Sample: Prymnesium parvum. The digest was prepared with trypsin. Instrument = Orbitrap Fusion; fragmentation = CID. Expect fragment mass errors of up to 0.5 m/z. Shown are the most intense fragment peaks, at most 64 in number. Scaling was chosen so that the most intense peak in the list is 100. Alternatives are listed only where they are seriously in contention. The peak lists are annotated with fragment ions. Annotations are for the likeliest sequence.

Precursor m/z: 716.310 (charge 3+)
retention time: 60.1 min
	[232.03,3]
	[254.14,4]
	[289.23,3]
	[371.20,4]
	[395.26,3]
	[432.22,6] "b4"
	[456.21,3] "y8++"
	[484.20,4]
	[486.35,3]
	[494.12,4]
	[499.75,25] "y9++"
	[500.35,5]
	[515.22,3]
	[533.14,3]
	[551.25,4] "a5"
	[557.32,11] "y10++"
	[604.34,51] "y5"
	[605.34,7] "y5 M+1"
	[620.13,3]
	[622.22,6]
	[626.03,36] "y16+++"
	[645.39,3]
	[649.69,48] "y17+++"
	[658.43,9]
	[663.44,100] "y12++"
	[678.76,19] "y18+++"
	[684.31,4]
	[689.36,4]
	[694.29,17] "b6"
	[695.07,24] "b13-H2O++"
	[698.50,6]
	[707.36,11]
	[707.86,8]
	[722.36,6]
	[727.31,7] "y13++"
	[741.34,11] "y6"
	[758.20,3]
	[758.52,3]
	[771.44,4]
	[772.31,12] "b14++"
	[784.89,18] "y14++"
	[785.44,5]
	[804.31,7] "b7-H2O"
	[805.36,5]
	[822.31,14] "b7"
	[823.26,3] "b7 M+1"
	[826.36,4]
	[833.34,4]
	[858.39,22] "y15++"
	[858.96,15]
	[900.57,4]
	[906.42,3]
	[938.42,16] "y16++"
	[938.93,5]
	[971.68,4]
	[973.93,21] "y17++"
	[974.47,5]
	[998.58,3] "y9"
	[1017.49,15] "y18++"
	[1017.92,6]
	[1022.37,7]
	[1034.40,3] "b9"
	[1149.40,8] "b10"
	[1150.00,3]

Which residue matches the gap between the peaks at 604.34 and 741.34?
The match is histidine (H): gap 137.00, residue mass 137.06.

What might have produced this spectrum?
ISAC[Carbamidomethyl]M[Oxidation]DQPDDSGLHPFQGR (99%)